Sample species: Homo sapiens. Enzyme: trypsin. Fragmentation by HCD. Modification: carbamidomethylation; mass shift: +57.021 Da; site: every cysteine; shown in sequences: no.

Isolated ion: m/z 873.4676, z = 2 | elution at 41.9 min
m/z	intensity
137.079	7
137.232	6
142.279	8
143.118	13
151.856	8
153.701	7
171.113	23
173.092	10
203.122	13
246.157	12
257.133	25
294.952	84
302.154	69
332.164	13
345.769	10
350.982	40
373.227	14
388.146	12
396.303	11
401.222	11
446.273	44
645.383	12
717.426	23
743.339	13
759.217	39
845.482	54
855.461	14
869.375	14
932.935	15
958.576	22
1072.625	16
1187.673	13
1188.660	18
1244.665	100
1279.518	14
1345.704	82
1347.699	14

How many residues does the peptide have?
Residues: 17.

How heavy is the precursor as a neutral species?
Taking the proton mass 1.00728 off the m/z and then multiplying by 2 gives 1744.921 Da.

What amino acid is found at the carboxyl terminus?
Arginine, written R.

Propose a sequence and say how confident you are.
AVMVTGDNLQTAVTVAR, 99%

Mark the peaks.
[(1244.665, "y12+"), (1345.704, "y13+"), (302.154, "b3+"), (845.482, "y8+"), (446.273, "y4+"), (717.426, "y7+"), (171.113, "b2+"), (958.576, "y9+"), (1072.625, "y10+"), (373.227, "a4+"), (332.164, "int MVT"), (143.118, "a2+"), (246.157, "y2+"), (388.146, "int TGDN"), (401.222, "b4+"), (173.092, "int TA")]

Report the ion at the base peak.
m/z 1244.665 = y12+; the last 12 residues (GDNLQTAVTVAR), charge 1+.

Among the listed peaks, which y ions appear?
y2, y4, y7, y8, y9, y10, y12 and y13.